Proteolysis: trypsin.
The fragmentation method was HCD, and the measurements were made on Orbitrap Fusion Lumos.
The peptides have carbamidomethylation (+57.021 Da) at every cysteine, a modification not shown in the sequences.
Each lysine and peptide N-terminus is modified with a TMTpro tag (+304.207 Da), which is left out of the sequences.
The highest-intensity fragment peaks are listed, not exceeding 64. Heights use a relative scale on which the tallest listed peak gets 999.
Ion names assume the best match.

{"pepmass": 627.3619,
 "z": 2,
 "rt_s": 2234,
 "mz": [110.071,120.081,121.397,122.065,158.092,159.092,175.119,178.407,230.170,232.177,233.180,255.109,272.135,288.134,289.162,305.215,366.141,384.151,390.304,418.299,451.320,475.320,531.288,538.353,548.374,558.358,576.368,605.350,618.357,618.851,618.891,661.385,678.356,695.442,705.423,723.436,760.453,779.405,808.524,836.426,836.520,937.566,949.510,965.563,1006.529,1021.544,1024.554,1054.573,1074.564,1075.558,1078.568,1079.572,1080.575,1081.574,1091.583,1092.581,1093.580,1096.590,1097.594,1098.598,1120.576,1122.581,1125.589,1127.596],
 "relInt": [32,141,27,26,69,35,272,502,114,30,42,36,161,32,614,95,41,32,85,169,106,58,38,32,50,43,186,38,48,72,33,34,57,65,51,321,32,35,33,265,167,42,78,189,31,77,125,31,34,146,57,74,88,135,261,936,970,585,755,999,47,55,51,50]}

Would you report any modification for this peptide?
Negative.

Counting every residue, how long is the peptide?
8 amino acid residues.

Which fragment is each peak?
F immonium = 120.081, y1-NH3 = 158.092, y1 = 175.119, y2-NH3 = 272.135, y2 = 289.162, whole tag = 305.215, a1 = 390.304, b1 = 418.299, b2 = 475.320, y4 = 531.288, a3 = 548.374, b3-H2O = 558.358, b3 = 576.368, prec-H2O++ = 618.357, prec-NH3++ = 618.851, y5 = 678.356, a4 = 695.442, b4-H2O = 705.423, b4 = 723.436, y6 = 779.405, a5 = 808.524, y7 = 836.426, b5 = 836.520, a6 = 937.566, b6 = 965.563

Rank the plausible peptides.
1. LGTFLENR - 99%

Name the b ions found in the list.
b1, b2, b3, b4, b5 and b6.

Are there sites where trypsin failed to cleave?
No missed sites.

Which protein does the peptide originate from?
Histone acetyltransferase p300 (EP300, Q09472), residues 1298 to 1305.

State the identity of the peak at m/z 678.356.
What appears at m/z 678.356 is y5, namely the last 5 residues (FLENR), charge 1+.